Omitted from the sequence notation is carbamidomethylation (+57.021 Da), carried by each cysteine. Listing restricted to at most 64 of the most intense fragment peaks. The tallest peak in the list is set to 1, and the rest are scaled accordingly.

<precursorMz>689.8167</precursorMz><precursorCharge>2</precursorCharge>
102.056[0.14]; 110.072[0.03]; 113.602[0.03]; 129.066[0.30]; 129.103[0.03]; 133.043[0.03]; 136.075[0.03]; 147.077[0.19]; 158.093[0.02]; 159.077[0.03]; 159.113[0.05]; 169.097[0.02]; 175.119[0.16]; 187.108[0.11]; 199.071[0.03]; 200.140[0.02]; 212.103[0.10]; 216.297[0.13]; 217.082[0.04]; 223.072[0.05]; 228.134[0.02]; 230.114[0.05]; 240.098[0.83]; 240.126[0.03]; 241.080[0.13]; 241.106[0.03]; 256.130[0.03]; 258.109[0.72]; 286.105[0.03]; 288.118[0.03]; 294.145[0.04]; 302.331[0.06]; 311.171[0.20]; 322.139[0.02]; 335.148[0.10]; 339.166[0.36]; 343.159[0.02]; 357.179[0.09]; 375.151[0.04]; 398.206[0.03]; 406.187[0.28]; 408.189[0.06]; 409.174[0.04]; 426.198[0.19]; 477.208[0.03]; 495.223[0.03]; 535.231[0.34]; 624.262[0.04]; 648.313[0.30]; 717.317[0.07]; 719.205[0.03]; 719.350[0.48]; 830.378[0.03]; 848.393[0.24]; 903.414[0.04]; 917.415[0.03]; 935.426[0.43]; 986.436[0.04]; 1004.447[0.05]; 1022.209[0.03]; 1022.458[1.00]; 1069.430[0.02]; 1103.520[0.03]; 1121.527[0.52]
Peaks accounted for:
ion	m/z
y(1) +R	175.119
y(2) +C	335.148
y(3) +A	406.187
y(4) +E	535.231
y(5) +L	648.313
y(6) +A	719.350
y(7) +E	848.393
y(8) +S	935.426
y(9) +S	1022.458
y(10) +V	1121.527
b(2) +EQ	258.109
b(3) +V	357.179
y(1)-NH3	158.093
y(7)-H2O	830.378
y(8)-H2O	917.415
y(9)-H2O	1004.447
y(10)-H2O	1103.520
b(2)-H2O	240.098
b(2)-NH3	241.080
b(3)-H2O	339.166
b(4)-H2O	426.198
a(1)	102.056
a(2)	230.114
internal VS-CO	159.113
internal VS-H2O	169.097
internal VS	187.108
internal SE-H2O	199.071
internal QV-CO	200.140
internal SE	217.082
internal QV	228.134
internal SEA	288.118
internal SSEA	375.151
imm. C(cam)	133.043
Sequences that fit:
1. EQVSSEALEACR (0.99)
PTMs: only the fixed ones | Formula: C54H91N17O23S | Calculated mass: 1377.6194 Da | Error: -0.4 ppm | Observed mass: 1377.619 Da | Residues whose order the peaks leave open: E1-Q2

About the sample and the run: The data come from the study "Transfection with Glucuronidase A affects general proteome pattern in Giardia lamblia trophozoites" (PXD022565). Source species: Giardia duodenalis assemblage B. Sample conditions: strain: WBC6; material: trophozoites; genotype: wild type (untransfected); medium: modified TYI-S-33. The proteins were cleaved with trypsin. Fragment spectra were generated by HCD and measured on Q Exactive HF.